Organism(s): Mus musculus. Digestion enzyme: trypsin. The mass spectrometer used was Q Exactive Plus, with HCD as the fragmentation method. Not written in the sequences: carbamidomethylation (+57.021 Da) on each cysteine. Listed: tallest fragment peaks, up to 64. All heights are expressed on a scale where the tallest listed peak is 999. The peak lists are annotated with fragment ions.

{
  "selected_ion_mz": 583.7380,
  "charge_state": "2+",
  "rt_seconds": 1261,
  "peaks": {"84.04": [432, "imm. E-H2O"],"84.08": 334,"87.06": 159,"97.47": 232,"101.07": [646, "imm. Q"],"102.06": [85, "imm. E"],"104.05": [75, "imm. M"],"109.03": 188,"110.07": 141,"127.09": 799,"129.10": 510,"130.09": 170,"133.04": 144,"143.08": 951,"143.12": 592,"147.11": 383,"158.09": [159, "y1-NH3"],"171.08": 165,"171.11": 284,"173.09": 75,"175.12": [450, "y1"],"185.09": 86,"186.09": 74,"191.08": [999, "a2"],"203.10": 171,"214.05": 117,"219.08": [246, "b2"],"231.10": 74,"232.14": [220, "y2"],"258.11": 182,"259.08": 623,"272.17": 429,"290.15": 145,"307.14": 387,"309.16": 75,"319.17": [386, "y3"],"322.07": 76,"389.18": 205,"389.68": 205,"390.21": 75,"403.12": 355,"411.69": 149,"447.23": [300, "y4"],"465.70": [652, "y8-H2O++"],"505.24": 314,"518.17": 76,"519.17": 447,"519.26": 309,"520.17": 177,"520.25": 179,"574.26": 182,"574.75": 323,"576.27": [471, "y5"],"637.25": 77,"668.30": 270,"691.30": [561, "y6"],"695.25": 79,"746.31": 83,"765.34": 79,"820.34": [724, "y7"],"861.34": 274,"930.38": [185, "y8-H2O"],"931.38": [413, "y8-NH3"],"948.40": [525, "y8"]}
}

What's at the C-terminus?
R = arginine.

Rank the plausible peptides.
SMQEDEQSGR
Confidence: 99%